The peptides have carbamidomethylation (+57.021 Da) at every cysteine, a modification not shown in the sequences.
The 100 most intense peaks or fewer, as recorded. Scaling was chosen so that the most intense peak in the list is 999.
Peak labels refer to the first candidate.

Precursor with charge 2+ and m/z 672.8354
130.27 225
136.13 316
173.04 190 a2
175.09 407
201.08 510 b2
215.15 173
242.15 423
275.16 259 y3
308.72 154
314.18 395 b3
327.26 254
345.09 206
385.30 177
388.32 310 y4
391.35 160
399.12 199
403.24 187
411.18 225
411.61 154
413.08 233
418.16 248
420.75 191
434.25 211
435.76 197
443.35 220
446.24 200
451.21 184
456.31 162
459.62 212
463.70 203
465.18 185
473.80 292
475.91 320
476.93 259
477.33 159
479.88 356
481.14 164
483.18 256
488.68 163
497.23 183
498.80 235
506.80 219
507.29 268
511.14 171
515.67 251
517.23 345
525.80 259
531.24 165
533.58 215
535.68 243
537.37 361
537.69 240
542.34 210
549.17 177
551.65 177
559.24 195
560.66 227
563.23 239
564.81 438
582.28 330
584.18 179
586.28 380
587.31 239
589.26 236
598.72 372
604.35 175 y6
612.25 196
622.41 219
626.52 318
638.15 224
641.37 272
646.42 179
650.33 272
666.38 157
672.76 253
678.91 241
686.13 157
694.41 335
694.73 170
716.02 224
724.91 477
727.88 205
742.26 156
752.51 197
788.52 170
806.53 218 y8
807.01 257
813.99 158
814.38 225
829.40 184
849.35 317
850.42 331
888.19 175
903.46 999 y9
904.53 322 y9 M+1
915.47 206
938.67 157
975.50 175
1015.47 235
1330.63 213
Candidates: {"EAIQPSDTDLGAK": "98%"}
Mods: none
Mass error: -0.5 ppm
Protein: Photosystem II extrinsic protein O (Tery_3917, Q10XS5)
Protein positions: 245-257
Taxon: Trichodesmium erythraeum
Neutral mass: 1343.656 Da
Order taken from the database: E1-A2, S6-D7, T8-D9, G11-K13

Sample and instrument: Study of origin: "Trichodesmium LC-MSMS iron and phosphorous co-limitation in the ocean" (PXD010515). Species sampled: Trichodesmium erythraeum IMS101. Sample details: strain: IMS101. Protease used: trypsin. Mass spectrometer: Orbitrap Fusion. The fragment scans are low resolution (about ±0.5 m/z).